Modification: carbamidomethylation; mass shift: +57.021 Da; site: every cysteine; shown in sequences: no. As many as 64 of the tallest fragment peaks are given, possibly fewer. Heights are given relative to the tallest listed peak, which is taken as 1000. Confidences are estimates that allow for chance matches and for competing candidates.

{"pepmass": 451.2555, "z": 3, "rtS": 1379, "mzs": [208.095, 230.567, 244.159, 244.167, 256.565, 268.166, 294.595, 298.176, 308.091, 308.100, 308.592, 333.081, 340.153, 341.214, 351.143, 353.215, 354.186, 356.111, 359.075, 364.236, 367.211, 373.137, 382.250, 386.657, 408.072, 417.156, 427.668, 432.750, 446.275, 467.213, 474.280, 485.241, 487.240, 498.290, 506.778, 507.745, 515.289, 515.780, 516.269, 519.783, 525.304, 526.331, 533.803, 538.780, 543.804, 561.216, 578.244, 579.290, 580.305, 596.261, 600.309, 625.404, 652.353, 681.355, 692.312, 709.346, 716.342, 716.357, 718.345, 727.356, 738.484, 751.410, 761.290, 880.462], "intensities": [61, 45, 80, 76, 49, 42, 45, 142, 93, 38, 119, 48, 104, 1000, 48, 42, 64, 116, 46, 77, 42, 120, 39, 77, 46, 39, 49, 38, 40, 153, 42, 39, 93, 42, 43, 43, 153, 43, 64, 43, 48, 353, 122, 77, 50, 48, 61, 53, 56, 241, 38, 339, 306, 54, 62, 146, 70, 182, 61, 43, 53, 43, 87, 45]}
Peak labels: y2 = 244.167 | y3 = 341.214 | y5 = 526.331 | y6 = 625.404 | y7 = 738.484 | y9++ = 498.290 | b4 = 485.241 | b6 = 727.356 | b3-NH3 = 340.153 | b4-H2O = 467.213 | b5-H2O = 596.261 | b6-H2O = 709.346 | DQE internal = 373.137
ID: QIDQEIVGKPPK (secure)
Mods: none | Chemical formula: C60H102N16O19 | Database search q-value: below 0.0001 | Source protein: Uncharacterized protein (CCNA_02913, A0A0H3CDE9) | Residues: 138-149 | Species: Caulobacter vibrioides | Observed mass: 1350.745 Da | Residues the ladder does not order: Q1-D3, G8-K9, P11-K12

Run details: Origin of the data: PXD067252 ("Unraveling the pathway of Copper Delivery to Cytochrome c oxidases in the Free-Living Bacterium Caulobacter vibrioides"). The origin of the sample is Caulobacter vibrioides NA1000. The sample: strain: NA1000; material: whole cells. enzyme=trypsin. What were the spectra measured on? timsTOF Pro.